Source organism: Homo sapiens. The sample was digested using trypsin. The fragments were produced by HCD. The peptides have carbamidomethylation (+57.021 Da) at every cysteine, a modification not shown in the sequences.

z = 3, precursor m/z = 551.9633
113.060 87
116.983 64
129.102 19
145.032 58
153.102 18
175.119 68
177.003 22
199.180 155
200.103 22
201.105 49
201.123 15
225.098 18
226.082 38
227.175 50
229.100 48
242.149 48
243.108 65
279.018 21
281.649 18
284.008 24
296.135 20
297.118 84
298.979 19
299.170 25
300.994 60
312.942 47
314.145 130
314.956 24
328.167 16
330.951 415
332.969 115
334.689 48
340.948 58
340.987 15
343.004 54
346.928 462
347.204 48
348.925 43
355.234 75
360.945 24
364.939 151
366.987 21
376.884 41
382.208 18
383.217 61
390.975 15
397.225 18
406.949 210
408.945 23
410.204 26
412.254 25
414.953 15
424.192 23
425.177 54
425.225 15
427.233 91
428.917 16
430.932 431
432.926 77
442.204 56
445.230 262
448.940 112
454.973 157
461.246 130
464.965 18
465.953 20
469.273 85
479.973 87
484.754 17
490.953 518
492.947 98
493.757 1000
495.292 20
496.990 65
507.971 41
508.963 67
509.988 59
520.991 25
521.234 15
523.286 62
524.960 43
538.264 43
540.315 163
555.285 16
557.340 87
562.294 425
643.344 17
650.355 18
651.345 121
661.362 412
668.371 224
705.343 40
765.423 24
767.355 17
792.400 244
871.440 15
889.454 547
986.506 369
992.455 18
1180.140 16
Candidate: LLQNAQPPMVTNTAR, confident
Mods: none
Formula: C70H120N22O22S
Monoisotopic mass: 1652.8668 Da
Precursor error: +0.8 ppm
Intensity explained: 52%
Bonds covered: 12 of 14
Protein match: Fidgetin-like protein 1 (FIGNL1, Q6PIW4)
Protein positions: 184-198
Organism: Homo sapiens
Neutral mass: 1652.868 Da
Interpreted peaks: 175.119 is y(1), 199.180 is a(2), 200.103 is internal-AQ, 201.105 is internal-PM-CO, 201.123 is internal-VT, 227.175 is b(2), 229.100 is internal-PM, 242.149 is internal-LQ, 243.108 is internal-QN, 281.649 is y(5) 2+, 314.145 is internal-QNA, 328.167 is internal-PMV, 347.204 is y(3), 355.234 is b(3), 427.233 is internal-LQNA, 442.204 is internal-QNAQ, 445.230 is y(8) 2+, 461.246 is y(4), 469.273 is b(4), 484.754 is y(9)-H2O 2+, 493.757 is y(9) 2+, 523.286 is b(5)-NH3, 540.315 is b(5), 562.294 is y(5), 643.344 is y(6)-H2O, 650.355 is b(6)-H2O, 651.345 is b(6)-NH3, 661.362 is y(6), 668.371 is b(6), 765.423 is b(7), 792.400 is y(7), 871.440 is y(8)-H2O, 889.454 is y(8), 986.506 is y(9)